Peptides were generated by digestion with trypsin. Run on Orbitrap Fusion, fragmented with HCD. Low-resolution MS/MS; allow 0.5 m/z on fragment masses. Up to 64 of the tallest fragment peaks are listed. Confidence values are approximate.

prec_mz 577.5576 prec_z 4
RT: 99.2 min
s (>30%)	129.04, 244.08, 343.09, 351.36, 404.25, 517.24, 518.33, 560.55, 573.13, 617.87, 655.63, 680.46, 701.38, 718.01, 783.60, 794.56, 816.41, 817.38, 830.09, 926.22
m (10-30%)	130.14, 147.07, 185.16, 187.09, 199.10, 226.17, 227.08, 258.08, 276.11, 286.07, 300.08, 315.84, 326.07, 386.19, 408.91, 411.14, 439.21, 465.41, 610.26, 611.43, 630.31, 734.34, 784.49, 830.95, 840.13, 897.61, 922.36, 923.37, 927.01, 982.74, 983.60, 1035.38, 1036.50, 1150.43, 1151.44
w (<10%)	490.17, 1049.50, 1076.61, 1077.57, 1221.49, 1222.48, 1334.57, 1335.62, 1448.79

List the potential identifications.
QDVLGDLM[+15.9949]SRNFVDAIIKEK
Probability: 0.99

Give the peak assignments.
129.04 y1-H2O, 147.07 y1, 227.08 b2-NH3, 244.08 b2, 258.08 y2-H2O, 276.11 y2, 315.84 y5^2, 326.07 b3-NH3, 343.09 b3, 351.36 y6^2, 386.19 y3-H2O, 404.25 y3, 408.91 y7^2, 517.24 y4, 518.33 y4+i, 560.55 y14^3, 573.13 parent-H2O^4, 610.26 b6-H2O, 630.31 y5, 655.63 y17^3, 701.38 y6, 783.60 y13^2, 816.41 y7, 817.38 y7+i, 926.22 y16^2